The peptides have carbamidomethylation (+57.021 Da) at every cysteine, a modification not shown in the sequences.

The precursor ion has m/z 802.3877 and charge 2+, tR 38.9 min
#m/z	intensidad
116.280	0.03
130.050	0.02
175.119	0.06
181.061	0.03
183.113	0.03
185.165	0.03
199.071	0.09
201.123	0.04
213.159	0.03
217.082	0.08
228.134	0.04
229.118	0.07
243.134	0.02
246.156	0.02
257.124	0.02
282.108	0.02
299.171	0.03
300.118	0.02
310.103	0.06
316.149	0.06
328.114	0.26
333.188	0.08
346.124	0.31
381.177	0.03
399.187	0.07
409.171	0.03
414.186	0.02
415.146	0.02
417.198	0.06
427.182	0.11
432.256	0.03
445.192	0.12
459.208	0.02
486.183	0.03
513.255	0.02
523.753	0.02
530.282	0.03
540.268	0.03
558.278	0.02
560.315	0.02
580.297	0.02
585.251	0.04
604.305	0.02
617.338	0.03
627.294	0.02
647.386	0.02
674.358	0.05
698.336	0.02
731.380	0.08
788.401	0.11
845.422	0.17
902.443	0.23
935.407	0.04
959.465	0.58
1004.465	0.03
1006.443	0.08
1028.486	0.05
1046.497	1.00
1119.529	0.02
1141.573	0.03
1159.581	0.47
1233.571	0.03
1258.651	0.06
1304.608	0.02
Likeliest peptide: ESEVLSGGGGGGGGAVSAR (0.99)
Modifications: none | Molecular formula: C63H106N22O27 | Calculated monoisotopic mass: 1602.7598 Da | Error: +0.7 ppm | Share of listed intensity explained: 85% | Backbone bonds with an ion: 16 of 18 | Protein's organism: Bos taurus | Observed mass: 1602.761 Da
Peak annotations: y1 = 175.119; LS-H2O internal = 183.113; VL-CO internal = 185.165; b2-H2O = 199.071; LS internal = 201.123; VL internal = 213.159; b2 = 217.082; GAV internal = 228.134; EV internal = 229.118; y2 = 246.156; SEV internal = 316.149; b3-H2O = 328.114; y3 = 333.188; b3 = 346.124; a4 = 417.198; b4-H2O = 427.182; y4 = 432.256; b4 = 445.192; y14++ = 523.753; a5 = 530.282; b5-H2O = 540.268; b5 = 558.278; y6 = 560.315; y15++ = 580.297; y7 = 617.338; b6-H2O = 627.294; y8 = 674.358; y9 = 731.380; y10 = 788.401; y11 = 845.422; y12 = 902.443; y13 = 959.465; y14-H2O = 1028.486; y14 = 1046.497; y15-H2O = 1141.573; y15 = 1159.581; y16 = 1258.651

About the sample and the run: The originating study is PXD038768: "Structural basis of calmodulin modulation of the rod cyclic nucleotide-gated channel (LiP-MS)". organism=Bos taurus. Sample conditions: material: rod outer segment membranes. Digestion protease: trypsin. Measured on Orbitrap Exploris 480 (HCD).